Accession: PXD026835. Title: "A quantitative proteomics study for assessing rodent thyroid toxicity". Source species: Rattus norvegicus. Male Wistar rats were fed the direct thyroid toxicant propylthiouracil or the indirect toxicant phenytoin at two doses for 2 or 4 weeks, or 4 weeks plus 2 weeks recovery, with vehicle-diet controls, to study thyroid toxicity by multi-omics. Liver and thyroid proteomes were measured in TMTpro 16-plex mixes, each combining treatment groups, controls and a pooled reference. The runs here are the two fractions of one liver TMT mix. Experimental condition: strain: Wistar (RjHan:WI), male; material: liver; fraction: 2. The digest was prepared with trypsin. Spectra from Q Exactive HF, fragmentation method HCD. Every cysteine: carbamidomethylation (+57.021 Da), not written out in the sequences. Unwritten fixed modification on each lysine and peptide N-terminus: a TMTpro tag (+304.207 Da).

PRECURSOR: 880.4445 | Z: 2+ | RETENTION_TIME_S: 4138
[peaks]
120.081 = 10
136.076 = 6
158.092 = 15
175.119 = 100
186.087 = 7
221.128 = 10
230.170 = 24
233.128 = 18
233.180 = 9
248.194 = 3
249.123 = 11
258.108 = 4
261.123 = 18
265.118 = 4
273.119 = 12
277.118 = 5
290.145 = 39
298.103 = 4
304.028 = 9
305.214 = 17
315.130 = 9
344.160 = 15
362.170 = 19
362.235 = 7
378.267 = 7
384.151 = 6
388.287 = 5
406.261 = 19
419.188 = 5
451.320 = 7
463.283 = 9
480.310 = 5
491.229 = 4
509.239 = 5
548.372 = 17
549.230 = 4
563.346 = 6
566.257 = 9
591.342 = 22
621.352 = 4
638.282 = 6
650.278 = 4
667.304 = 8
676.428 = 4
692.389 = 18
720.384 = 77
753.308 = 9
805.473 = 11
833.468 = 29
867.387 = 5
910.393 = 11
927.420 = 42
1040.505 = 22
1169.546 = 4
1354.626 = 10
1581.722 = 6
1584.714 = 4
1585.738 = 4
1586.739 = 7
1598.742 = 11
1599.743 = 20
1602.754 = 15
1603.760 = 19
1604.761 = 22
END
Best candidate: TGQEIPYTFEDR (99%)
Modifications: only the fixed ones
Calculated mass: 1758.8749 Da
Explained intensity: 75%
Cleavages seen: 10 of 11
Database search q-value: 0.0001
Taxon: Rattus norvegicus
Observed mass: 1758.874 Da
Order not fixed by the main ion series: P6-Y7
Peak assignments:
120.08 imm F
136.08 imm Y
158.09 y1-NH3
175.12 y1
186.09 internal-GQ
221.13 internal-TF-CO
233.13 internal-PY-CO
249.12 internal-TF
258.11 internal-QE
261.12 internal-PY
265.12 internal-YT
273.12 y2-NH3
277.12 internal-FE
290.15 y2
305.21 cleaved tag
315.13 internal-GQE
344.16 internal-PYT-H2O
362.17 internal-PYT
378.27 a1
406.26 b1
419.19 y3
463.28 b2
509.24 internal-PYTF
549.23 y4-NH3
563.35 a3
566.26 y4
591.34 b3
638.28 internal-PYTFE
650.28 y5-NH3
667.30 y5
692.39 a4
720.38 b4
753.31 internal-PYTFED
805.47 a5
833.47 b5
910.39 y7-NH3
927.42 y7
1040.51 y8
1169.55 y9
1354.63 y11